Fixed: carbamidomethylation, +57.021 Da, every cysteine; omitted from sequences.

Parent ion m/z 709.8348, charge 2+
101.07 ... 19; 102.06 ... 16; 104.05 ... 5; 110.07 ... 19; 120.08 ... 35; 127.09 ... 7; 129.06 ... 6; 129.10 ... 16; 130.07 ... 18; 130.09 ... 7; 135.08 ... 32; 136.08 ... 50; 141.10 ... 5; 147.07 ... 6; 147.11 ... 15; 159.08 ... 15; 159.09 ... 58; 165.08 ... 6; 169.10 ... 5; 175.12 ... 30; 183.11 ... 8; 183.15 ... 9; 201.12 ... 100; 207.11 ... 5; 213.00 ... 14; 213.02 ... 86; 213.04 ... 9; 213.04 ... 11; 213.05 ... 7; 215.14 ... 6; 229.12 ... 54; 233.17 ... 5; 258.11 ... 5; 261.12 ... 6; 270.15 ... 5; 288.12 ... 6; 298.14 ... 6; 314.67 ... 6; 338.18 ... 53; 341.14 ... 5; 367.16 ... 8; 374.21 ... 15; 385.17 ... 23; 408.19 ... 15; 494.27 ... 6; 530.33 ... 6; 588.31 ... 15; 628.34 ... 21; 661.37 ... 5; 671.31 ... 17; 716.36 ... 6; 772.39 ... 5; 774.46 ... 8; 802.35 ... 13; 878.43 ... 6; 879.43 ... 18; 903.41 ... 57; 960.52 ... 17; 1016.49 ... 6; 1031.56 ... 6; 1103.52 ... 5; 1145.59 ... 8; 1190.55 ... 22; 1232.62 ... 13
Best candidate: DISSITMFADYR (confidence 90%)
Formula: C62H95N15O21S | Calculated mass: 1417.6548 Da | Error: +0.2 ppm | Measured neutral mass: 1417.655 Da | Order not shown by the fragments: D1-I2, F8-D10
Annotation: {"104.05": "immonium M", "120.08": "immonium F", "136.08": "immonium Y", "175.12": "y1", "201.12": "a2", "215.14": "internal IT", "229.12": "b2", "298.14": "b3-H2O", "338.18": "y2", "385.17": "b4-H2O", "671.31": "y5", "802.35": "y6", "903.41": "y7", "1016.49": "y8", "1103.52": "y9", "1190.55": "y10"}

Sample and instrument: Derived from Homo sapiens. Sample conditions: strain: primary adipose-derived stem cells; medium: StemPro E8 serum- and albumin-free medium; time: 24 h preconditioning; method: nanoUPLC C18 reversed phase, Q Exactive Plus, positive mode, label-free. Protease used: trypsin. Fragmentation type: HCD.